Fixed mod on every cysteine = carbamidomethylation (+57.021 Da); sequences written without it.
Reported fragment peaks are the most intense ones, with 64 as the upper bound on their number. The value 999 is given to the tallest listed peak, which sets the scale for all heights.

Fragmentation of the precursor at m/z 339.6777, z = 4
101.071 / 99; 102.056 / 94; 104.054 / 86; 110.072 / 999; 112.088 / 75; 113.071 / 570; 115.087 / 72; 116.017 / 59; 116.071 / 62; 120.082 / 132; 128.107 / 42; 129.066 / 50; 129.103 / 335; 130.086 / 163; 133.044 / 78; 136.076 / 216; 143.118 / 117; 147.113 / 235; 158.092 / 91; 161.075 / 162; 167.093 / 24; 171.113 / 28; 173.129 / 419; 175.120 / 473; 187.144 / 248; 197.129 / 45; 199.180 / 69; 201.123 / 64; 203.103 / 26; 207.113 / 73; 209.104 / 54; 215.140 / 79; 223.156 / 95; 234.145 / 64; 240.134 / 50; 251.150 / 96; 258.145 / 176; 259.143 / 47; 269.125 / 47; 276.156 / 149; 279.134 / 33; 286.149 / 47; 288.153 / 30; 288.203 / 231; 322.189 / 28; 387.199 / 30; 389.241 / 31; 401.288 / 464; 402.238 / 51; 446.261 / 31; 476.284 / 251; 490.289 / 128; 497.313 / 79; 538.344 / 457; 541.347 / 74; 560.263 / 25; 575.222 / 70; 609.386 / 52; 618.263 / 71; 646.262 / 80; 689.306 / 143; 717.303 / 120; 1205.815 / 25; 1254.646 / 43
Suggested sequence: TERECAAHIIR (prob. 0.99)
Molecular formula: C55H94N20O18S
Matched intensity: 37%
Cleavages seen: 7 of 10
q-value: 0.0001
Precursor neutral mass: 1354.682 Da
Matched peaks:
101.071 / 99 [?]; 102.056 / 94 [immonium E]; 104.054 / 86 [?]; 110.072 / 999 [immonium H]; 112.088 / 75 [immonium R-NH3]; 113.071 / 570 [?]; 115.087 / 72 [?]; 116.017 / 59 [?]; 116.071 / 62 [?]; 120.082 / 132 [?]; 128.107 / 42 [?]; 129.066 / 50 [?]; 129.103 / 335 [?]; 130.086 / 163 [?]; 133.044 / 78 [immonium C(cam)]; 136.076 / 216 [?]; 143.118 / 117 [?]; 147.113 / 235 [?]; 158.092 / 91 [y(1)-NH3]; 161.075 / 162 [?]; 167.093 / 24 [?]; 171.113 / 28 [?]; 173.129 / 419 [?]; 175.120 / 473 [y(1)]; 187.144 / 248 [?]; 197.129 / 45 [?]; 199.180 / 69 [?]; 201.123 / 64 [?]; 203.103 / 26 [a(2)]; 207.113 / 73 [?]; 209.104 / 54 [?]; 215.140 / 79 [?]; 223.156 / 95 [?]; 234.145 / 64 [?]; 240.134 / 50 [?]; 251.150 / 96 [?]; 258.145 / 176 [?]; 259.143 / 47 [?]; 269.125 / 47 [?]; 276.156 / 149 [?]; 279.134 / 33 [?]; 286.149 / 47 [?]; 288.153 / 30 [?]; 288.203 / 231 [y(2)]; 322.189 / 28 [internal AHI]; 387.199 / 30 [b(3)]; 389.241 / 31 [?]; 401.288 / 464 [y(3)]; 402.238 / 51 [?]; 446.261 / 31 [?]; 476.284 / 251 [?]; 490.289 / 128 [?]; 497.313 / 79 [?]; 538.344 / 457 [y(4)]; 541.347 / 74 [?]; 560.263 / 25 [?]; 575.222 / 70 [internal EREC]; 609.386 / 52 [y(5)]; 618.263 / 71 [?]; 646.262 / 80 [?]; 689.306 / 143 [?]; 717.303 / 120 [?]; 1205.815 / 25 [?]; 1254.646 / 43 [y(10)]

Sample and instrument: Protease used: trypsin. These spectra were measured on Q Exactive.